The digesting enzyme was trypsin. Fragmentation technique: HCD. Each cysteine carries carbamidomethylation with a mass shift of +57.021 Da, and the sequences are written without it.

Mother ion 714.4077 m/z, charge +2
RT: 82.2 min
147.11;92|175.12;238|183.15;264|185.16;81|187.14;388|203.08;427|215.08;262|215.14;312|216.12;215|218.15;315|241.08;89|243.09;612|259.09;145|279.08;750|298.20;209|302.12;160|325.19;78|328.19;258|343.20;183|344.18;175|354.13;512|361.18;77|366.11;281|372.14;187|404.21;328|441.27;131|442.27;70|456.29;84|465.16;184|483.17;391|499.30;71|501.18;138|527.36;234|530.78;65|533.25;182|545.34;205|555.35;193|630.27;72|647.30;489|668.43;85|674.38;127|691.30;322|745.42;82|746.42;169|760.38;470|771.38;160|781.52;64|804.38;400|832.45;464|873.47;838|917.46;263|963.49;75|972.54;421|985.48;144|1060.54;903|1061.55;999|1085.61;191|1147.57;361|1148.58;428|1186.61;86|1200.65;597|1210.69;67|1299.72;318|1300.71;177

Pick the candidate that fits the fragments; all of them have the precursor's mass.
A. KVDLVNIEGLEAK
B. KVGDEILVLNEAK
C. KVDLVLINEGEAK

Option C, KVDLVLINEGEAK.

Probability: 0.99
Fragment ions:
m/z 147.11: y1
m/z 218.15: y2
m/z 325.19: b3-18
m/z 328.19: int. VDL
m/z 343.20: b3
m/z 404.21: y4
m/z 456.29: b4
m/z 527.36: a5
m/z 533.25: y5
m/z 555.35: b5
m/z 630.27: y6-17
m/z 647.30: y6
m/z 668.43: b6
m/z 760.38: y7
m/z 781.52: b7
m/z 873.47: y8
m/z 972.54: y9
m/z 1085.61: y10
m/z 1200.65: y11
m/z 1210.69: b11
m/z 1299.72: y12
Probable co-eluting peptide: LVNNAILGGTDADR (2+, m/z 714.88): y1 175.12, y3 361.18, y7 691.30, y8 804.38, y9 917.46